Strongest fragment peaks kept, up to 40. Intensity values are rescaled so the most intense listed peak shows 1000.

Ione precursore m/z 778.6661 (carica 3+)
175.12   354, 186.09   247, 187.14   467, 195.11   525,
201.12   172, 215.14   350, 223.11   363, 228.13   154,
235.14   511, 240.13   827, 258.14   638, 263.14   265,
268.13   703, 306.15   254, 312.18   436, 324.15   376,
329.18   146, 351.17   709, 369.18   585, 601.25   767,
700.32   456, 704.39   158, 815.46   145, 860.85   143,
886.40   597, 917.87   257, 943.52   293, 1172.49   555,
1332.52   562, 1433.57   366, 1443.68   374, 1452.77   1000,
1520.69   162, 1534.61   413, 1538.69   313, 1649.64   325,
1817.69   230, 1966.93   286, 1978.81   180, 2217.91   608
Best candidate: (cam)-EVTINADTTC(cam)GNDWVC(cam)EHR - 35%; else E(cam)VTINADTTC(cam)GNDWVC(cam)EHR - 30%
The doubt is over which residue is modified.
Measured neutral mass: 2332.976 Da
Annotated peaks, taking the likeliest candidate: 175.12 y1, 186.09 int(NA), 187.14 int(TI-CO), 201.12 int(VT), 215.14 int(TI), 228.13 int(IN), 258.14 a2, 268.13 b2-H2O, 312.18 y2, 329.18 int(TIN), 369.18 b3-H2O, 601.25 y4, 700.32 y5, 886.40 y6, 917.87 y15(2+), 1172.49 y9, 1332.52 y10, 1433.57 y11, 1534.61 y12, 1649.64 y13, 1817.69 y15-NH3

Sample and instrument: Sample origin: Mus musculus. Recorded for this sample: strain: NOD; material: pancreatic islets. Protein cleavage by trypsin. Instrument: timsTOF. Fragments with a clear isotope pattern were recalculated as singly charged ions.